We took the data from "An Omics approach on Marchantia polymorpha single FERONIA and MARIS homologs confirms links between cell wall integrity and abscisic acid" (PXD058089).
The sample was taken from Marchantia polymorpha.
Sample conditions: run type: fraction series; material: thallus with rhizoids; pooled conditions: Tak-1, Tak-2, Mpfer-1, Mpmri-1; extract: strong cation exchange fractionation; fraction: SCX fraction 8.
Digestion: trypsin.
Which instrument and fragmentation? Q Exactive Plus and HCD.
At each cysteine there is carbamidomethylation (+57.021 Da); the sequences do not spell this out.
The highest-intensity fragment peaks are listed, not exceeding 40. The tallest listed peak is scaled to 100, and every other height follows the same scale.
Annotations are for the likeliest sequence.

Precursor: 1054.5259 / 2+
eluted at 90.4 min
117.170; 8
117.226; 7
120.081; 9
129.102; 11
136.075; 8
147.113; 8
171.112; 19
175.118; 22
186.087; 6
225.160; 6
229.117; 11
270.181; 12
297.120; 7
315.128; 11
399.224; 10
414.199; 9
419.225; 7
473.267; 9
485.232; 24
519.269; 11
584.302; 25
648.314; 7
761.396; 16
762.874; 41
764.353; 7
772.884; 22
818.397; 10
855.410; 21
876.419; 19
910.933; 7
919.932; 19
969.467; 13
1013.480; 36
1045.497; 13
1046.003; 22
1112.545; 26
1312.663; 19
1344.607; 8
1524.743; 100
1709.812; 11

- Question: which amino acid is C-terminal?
  Arginine (R).

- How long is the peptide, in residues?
  19 residues in total.

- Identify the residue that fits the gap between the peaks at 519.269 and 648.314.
  For a gap of 129.045, the match is glutamate (E), with residue mass 129.043.

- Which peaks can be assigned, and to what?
  m/z 175.118: y1
m/z 519.269: y4
m/z 648.314: y5
m/z 761.396: y6
m/z 876.419: y7
m/z 1013.480: y8
m/z 1112.545: y9
m/z 1312.663: y11
m/z 1524.743: y13
m/z 762.874: y13²⁺
m/z 1709.812: y15
m/z 855.410: y15²⁺
m/z 919.932: y16²⁺
m/z 969.467: y17²⁺
m/z 171.112: b2
m/z 270.181: b3
m/z 399.224: b4
m/z 584.302: b6
m/z 818.397: y14-NH3²⁺
m/z 910.933: y16-H2O²⁺
m/z 1046.003: prec-NH3²⁺
m/z 186.087: int. GQ
m/z 229.117: int. VE
m/z 297.120: int. EGQ-H2O
m/z 315.128: int. EGQ
m/z 414.199: int. VEGQ

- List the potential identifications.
  VAVEGQPDSIVHDIENMVR, high

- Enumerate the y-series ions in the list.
  y1, y4, y5, y6, y7, y8, y9, y11, y13, y15, y16 and y17.

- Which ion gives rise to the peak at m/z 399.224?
  The peak at m/z 399.224 is b4: the first 4 residues (VAVE), charge 1+.

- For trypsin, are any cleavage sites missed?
  No.

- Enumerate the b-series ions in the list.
  b2, b3, b4 and b6.